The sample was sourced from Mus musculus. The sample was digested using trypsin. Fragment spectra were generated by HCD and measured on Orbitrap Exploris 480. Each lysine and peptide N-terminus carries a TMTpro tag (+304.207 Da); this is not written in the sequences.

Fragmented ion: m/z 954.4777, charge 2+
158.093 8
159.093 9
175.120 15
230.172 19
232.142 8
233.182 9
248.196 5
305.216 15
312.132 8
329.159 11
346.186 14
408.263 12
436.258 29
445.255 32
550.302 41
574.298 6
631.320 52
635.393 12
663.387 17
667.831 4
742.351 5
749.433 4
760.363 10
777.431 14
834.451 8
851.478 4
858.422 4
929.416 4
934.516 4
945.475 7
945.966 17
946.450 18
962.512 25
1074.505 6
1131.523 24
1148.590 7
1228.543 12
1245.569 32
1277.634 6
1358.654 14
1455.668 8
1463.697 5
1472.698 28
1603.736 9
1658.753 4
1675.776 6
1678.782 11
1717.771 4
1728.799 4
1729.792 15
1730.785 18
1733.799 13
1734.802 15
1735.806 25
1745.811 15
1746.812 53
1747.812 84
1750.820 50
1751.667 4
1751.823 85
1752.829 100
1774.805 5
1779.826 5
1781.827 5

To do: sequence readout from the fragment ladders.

From precursor m/z 954.4777 and charge 2+, the neutral mass comes to 1906.941 Da.

y series, C-terminal residue first, counted from water plus a proton (19.018):
y1 175.120: +156.102 = R
y2 232.142: +57.022 = G
y3 346.186: +114.044 = N
y4 445.255: +99.069 = V
y5 574.298: +129.043 = E
y6 631.320: +57.022 = G
y7 760.363: +129.043 = E
y8 946.450: +186.087 = W
y9 1074.505: +128.055 = Q
y10 1131.523: +57.018 = G
y11 1245.569: +114.046 = N
y12 1358.654: +113.085 = L/I
y13 1472.698: +114.044 = N
Delta (MH+ - last y): 435.25 = M with the terminal +304.21

The b series goes from the N-terminus, and its starting value is a proton (1.007):
b1 436.258: +435.251 = M with the terminal +304.21
b2 550.302: +114.044 = N
b3 663.387: +113.085 = L/I
b4 777.431: +114.044 = N
b5 834.451: +57.020 = G
b6 962.512: +128.061 = Q
b7 1148.590: +186.078 = W
b8 1277.634: +129.044 = E
b ion 1463.697: +186.063 = perhaps W, or A + D, or E + G (order unknown)

The matched peptide is MNINGQWEGEVNGR, calculated mass 1906.928 Da. These steps cannot tell L from I.

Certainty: very strong
Peak labels: 158.093: y1-NH3 | 159.093: imm W | 175.120: y1 | 232.142: y2 | 305.216: cleaved tag | 329.159: y3-NH3 | 346.186: y3 | 408.263: a1 | 436.258: b1 | 445.255: y4 | 550.302: b2 | 574.298: y5 | 631.320: y6 | 635.393: a3 | 663.387: b3 | 742.351: y7-H2O | 749.433: a4 | 760.363: y7 | 777.431: b4 | 834.451: b5 | 929.416: y8-NH3 | 934.516: a6 | 945.475: parent-H2O++ | 945.966: parent-NH3++ | 946.450: y8 | 962.512: b6 | 1074.505: y9 | 1131.523: y10 | 1148.590: b7 | 1228.543: y11-NH3 | 1245.569: y11 | 1277.634: b8 | 1358.654: y12 | 1455.668: y13-NH3 | 1463.697: b10 | 1472.698: y13